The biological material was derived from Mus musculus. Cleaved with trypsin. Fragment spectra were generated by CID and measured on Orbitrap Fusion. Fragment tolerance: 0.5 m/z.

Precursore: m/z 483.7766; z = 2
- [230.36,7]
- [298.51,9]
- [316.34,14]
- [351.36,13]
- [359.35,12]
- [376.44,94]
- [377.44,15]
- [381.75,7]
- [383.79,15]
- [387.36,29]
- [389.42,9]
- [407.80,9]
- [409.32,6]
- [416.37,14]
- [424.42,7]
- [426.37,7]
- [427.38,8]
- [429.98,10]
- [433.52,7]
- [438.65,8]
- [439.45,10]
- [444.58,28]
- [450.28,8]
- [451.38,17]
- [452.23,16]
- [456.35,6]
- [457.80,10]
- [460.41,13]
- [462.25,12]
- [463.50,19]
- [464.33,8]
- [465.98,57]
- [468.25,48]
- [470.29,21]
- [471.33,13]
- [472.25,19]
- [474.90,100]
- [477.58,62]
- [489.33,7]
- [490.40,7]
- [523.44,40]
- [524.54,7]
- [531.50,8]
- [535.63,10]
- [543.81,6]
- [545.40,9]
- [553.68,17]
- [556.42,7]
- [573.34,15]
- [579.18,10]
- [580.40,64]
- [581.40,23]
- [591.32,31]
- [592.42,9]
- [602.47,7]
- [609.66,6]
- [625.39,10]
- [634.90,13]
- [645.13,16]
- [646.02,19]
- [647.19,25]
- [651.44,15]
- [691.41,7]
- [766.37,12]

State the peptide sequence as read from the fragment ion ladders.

The precursor m/z of 483.7766 at charge 2+ translates to a neutral mass of 965.539 Da.

y series, read from the C-terminus, beginning at water plus a proton (19.018):
y1 376.44: +357.42 = K(+229.16)
y2 523.44: +147.00 = F
y3 580.40: +56.96 = G
y4 651.44: +71.04 = A
y5 766.37: +114.93 = D
Delta mass, final y ion to intact peptide (MH+): 200.18 = perhaps A + E, or L/I + S, or T + V (order unknown)

b series from the N-terminal end, starting value H+ (1.007):
b(n) 316.34: +315.33 = perhaps E + W (order unknown)
b(n) 387.36: +71.02 = A
b(n) 591.32: +203.96 = perhaps F + G, or G + M(+15.99) (order unknown)
Beyond the last b ion, up to the whole peptide (MH+, less water): 357.22 = K(+229.16)

Reading, N- to C-terminus: [200.18]DAGFK[TMT6plex] (unresolved stretches are given as masses).

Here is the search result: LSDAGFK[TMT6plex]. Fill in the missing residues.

The gap of 200.18 is LS, calculated 200.116.
Calculated mass 965.538 Da; observed 965.539 Da.

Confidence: 99%
Marked peaks: 316.34 b3 | 359.35 y1-NH3 or a4 | 376.44 y1 | 377.44 y1 isotope | 387.36 b4 | 426.37 b5-H2O | 474.90 precursor-H2O++ | 523.44 y2 | 524.54 y2 isotope | 573.34 b6-H2O | 580.40 y3 | 581.40 y3 isotope | 591.32 b6 | 592.42 b6 isotope | 651.44 y4 | 766.37 y5